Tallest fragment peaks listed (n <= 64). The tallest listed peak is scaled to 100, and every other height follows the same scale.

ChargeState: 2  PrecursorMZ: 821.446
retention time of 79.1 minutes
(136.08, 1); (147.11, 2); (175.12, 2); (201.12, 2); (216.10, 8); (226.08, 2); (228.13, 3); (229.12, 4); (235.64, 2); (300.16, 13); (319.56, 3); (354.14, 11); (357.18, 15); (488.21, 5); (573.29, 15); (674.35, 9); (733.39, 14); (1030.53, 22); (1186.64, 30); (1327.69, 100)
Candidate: [Formyl]-TVAGVSGPLVVVEC[Carbamidomethyl]VK
Confidence: 0.40
Neutral mass: 1640.877 Da
Identified fragments: 147.11 = y1, 733.39 = y6, 1186.64 = y11, 229.12 = b2, 300.16 = b3, 357.18 = b4, 201.12 = a2, 228.13 = int(VAG)

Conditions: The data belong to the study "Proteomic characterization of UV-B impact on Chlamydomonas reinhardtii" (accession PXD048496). Source organism: Chlamydomonas reinhardtii. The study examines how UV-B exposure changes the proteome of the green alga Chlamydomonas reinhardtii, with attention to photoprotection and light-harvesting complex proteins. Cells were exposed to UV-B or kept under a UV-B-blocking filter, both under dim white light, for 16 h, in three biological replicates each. Sample details: material: cells, membrane-enriched pellet; treatment: control (UV-B blocked); time: 16 h; medium: High Salt Medium. Protease used: trypsin. Data acquired on Q Exactive HF.